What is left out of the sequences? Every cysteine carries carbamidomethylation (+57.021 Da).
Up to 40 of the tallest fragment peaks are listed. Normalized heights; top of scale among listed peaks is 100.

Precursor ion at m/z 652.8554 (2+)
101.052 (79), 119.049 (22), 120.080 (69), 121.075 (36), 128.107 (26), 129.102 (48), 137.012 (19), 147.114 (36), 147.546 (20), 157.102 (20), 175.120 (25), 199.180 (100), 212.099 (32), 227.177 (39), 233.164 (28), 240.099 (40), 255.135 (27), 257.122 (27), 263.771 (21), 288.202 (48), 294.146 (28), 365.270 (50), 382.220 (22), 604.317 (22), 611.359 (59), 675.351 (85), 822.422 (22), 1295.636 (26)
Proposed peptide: LLQQFPNVAM[Oxidation]K (firm)
Mass error: +0.3 ppm
Bond coverage: 5 of 10
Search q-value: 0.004
Protein match: Protein DltD (dltD, A0A0H2US53)
Position in protein: 167-177
Matched peaks: 120.08: Imm-F; 129.10: y1-18; 147.11: y1; 199.18: a2; 227.18: b2; 294.15: y2; 675.35: y6; 822.42: y7

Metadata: The sample comes from Streptococcus pneumoniae TIGR4. Conditions of this sample: strain: TIGR4; material: purified 70S ribosome; genotype: wild type; extract: in-gel trypsin digest, three gel slices. Digest: trypsin. Spectra from Q Exactive HF.